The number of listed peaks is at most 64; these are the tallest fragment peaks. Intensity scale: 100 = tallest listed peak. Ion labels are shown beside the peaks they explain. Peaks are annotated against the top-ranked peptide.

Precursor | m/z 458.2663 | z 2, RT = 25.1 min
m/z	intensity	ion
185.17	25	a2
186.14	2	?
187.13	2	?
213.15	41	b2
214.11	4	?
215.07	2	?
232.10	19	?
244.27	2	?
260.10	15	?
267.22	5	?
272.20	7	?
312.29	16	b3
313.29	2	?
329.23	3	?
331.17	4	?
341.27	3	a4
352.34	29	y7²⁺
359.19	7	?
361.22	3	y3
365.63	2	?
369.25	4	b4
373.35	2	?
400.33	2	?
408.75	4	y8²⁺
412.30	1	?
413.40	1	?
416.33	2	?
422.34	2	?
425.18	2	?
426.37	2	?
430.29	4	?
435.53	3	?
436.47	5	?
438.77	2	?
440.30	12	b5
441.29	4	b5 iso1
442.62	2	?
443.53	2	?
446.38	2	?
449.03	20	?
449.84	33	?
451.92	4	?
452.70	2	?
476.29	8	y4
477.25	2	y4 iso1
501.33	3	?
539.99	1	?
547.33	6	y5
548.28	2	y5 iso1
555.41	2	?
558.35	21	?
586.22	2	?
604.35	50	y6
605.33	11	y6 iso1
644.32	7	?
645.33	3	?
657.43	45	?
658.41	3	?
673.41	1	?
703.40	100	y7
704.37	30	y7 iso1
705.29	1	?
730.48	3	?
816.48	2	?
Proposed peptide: VLVGADSVR
Confidence: 99%
Monoisotopic mass: 914.5185 Da
Cleavages seen: 6 of 8
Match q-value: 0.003
Observed mass: 914.518 Da
Specificity: one end was not made by the enzyme
Order not fixed by the main ion series: S7-R9

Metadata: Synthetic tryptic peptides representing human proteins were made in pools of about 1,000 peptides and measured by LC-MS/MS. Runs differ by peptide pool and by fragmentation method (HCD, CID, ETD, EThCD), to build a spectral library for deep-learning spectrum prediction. The sample: run type: standard; material: synthetic tryptic peptide pool. The instrument was Orbitrap Fusion ETD, and the fragmentation method was CID. Expect fragment mass errors of up to 0.5 m/z. Sample: chemically synthesised peptides.